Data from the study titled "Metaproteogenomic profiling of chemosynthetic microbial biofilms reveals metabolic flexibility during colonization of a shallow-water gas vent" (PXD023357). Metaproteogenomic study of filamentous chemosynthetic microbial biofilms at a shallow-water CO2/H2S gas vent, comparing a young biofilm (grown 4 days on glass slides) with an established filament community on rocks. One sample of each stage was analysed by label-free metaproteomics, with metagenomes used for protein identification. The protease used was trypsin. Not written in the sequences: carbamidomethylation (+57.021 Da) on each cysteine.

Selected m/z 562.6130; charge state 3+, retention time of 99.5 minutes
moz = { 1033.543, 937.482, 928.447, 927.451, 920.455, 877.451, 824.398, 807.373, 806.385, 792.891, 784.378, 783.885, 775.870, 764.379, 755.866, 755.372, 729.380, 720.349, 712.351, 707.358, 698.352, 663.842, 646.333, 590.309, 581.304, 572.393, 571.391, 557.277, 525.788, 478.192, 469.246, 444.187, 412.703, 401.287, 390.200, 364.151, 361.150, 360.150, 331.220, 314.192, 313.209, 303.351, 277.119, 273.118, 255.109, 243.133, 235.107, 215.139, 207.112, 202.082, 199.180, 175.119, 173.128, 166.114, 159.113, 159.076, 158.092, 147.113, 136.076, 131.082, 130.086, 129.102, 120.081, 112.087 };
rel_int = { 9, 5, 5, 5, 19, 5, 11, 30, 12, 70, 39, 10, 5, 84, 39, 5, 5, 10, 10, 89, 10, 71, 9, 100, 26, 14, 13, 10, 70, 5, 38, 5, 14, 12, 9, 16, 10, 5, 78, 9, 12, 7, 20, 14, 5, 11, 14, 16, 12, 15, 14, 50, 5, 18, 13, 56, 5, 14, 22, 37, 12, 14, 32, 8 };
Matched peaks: [(175.119, "y1"), (331.220, "y2"), (166.114, "y2 2+"), (824.398, "y7"), (412.703, "y7 2+"), (937.482, "y8"), (469.246, "y8 2+"), (525.788, "y9 2+"), (707.358, "y12 2+"), (764.379, "y13 2+"), (792.891, "y14 2+"), (159.076, "b2"), (273.118, "b3"), (158.092, "y1-NH3"), (313.209, "y2-H2O"), (314.192, "y2-NH3"), (557.277, "y5-NH3"), (806.385, "y7-H2O"), (807.373, "y7-NH3"), (920.455, "y8-NH3"), (1033.543, "y9-NH3"), (698.352, "y12-H2O 2+"), (755.372, "y13-H2O 2+"), (755.866, "y13-NH3 2+"), (783.885, "y14-H2O 2+"), (784.378, "y14-NH3 2+"), (255.109, "b3-H2O"), (131.082, "a2"), (364.151, "internal TFD"), (478.192, "internal NTFD"), (112.087, "Imm-R-NH3"), (120.081, "Imm-F"), (136.076, "Imm-Y")]
Candidates, best first:
1. TGNTFDIISYGADRR (0.99)
Modified residues: none; Chemical formula: C72H112N22O25; Monoisotopic mass: 1684.8169 Da; Share of listed intensity explained: 66%; Cleavages seen: 8 of 14; Order not fixed by the main ion series: T4-D6, S9-D13